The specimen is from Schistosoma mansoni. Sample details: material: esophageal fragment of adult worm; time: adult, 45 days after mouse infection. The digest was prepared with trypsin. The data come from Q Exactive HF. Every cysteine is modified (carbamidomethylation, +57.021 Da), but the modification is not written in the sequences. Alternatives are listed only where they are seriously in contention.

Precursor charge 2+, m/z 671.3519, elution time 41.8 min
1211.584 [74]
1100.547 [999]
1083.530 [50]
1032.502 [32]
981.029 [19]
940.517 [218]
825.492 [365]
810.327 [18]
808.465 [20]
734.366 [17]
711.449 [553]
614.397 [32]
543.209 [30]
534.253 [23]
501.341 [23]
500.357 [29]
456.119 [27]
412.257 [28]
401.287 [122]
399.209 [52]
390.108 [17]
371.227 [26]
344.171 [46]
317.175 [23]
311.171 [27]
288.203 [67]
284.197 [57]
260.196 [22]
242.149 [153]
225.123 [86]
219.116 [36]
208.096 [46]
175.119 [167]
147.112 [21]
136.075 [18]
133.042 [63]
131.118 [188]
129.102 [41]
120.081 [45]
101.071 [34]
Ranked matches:
  LQCDNPNVILR: 99%
Mods: only the fixed ones | Monoisotopic mass: 1340.6871 Da | Share of listed intensity explained: 79% | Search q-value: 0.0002 | Protein: Hepatocyte growth factor-regulated tyrosine kinase substrate (A0A3Q0KJA8) | Location: 54-64 | Organism: Schistosoma mansoni
Explained peaks:
101.07  imm Q
133.04  imm C(cam)
175.12  y1
225.12  b2-NH3
242.15  b2
288.20  y2
311.17  internal PNV
390.11  internal CDN
401.29  y3
500.36  y4
614.40  y5
711.45  y6
808.47  y7-NH3
825.49  y7
940.52  y8
1083.53  y9-NH3
1100.55  y9
1211.58  y10-NH3